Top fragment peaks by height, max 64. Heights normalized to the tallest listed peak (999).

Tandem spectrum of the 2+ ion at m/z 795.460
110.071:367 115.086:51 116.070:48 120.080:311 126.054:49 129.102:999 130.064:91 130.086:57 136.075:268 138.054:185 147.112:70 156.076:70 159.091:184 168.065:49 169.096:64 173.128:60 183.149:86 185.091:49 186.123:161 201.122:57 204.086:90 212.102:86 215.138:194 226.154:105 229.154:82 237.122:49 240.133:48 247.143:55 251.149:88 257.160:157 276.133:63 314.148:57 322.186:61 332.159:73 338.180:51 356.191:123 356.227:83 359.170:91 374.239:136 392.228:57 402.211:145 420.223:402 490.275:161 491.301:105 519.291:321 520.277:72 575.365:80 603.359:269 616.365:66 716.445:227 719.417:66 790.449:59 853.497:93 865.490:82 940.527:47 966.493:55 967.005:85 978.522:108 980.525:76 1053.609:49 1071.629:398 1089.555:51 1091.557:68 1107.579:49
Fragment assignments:
356.191  y3 +HSL
719.417  y6 +HLI
790.449  y7 +A
1071.629  y10 +PAI
257.160  b3 +AGK
420.223  b4 +Y
519.291  b5 +V
201.122  y2-H2O
338.180  y3-H2O
1053.609  y10-H2O
240.133  b3-NH3
402.211  b4-H2O
853.497  b9-H2O
392.228  a4
322.186  internal IAH
490.275  internal PAIAH
603.359  internal PAIAHL
110.071  imm H
136.075  imm Y
Candidate sequences:
#1 AGKYVPAIAHLIHSL: 90%
Molecular formula: C75H120N20O18
Monoisotopic mass: 1588.9089 Da
Explained intensity: 39%
Bond coverage: 6 of 14
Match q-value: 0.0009
Protein match: Probable serine carboxypeptidase CPVL (CPVL, Q9H3G5)
Location: 206-220
Taxon: Homo sapiens
Observed mass: 1588.905 Da

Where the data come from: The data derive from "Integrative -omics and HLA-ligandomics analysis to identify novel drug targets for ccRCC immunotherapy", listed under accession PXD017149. This one is from Homo sapiens. The sample: material: tumor tissue; clinical group: clear cell renal cell carcinoma; extract: HLA class II peptides (Tü39 and L243 immunoprecipitation). The peptides were measured without protease digestion. Spectra were acquired by HCD fragmentation; the instrument was LTQ Orbitrap.